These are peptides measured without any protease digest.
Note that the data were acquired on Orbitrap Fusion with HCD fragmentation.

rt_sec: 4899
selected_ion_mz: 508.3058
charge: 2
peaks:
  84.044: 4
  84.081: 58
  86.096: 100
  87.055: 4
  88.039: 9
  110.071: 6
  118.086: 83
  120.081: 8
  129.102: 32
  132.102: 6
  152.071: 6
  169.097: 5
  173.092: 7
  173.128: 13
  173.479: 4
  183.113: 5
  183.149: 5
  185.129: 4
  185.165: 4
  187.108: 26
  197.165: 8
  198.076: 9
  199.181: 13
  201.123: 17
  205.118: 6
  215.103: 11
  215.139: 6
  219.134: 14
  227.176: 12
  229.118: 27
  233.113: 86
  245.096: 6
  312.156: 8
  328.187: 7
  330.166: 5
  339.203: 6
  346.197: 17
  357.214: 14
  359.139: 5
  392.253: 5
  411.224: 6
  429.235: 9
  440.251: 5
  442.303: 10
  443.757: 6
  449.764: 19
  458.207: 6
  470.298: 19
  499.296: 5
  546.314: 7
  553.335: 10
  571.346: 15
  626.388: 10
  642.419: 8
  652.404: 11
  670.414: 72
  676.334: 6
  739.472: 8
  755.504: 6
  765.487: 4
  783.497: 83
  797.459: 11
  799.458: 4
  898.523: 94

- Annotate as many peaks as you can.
  118.086 y1 +V
233.113 y2 +D
346.197 y3 +L
546.314 y5 +TV
357.214 b3 +KLD
470.298 b4 +I
571.346 b5 +T
670.414 b6 +V
783.497 b7 +L
392.253 b7²⁺
898.523 b8 +D
449.764 b8²⁺
215.103 y2-H2O
328.187 y3-H2O
339.203 b3-H2O
553.335 b5-H2O
652.404 b6-H2O
765.487 b7-H2O
442.303 a4
642.419 a6
755.504 a7
499.296 precursor-H2O²⁺
173.128 internal TV-CO
183.113 internal TV-H2O
201.123 internal TV
215.139 internal IT
229.118 internal LD
312.156 internal DIT-H2O
330.166 internal DIT
429.235 internal DITV
84.081 immonium K-NH3
86.096 immonium L/I
88.039 immonium D

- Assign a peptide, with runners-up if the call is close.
  KLDITVLDV (confident, 99%)

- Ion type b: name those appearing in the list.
  b3, b4, b5, b6, b7 and b8.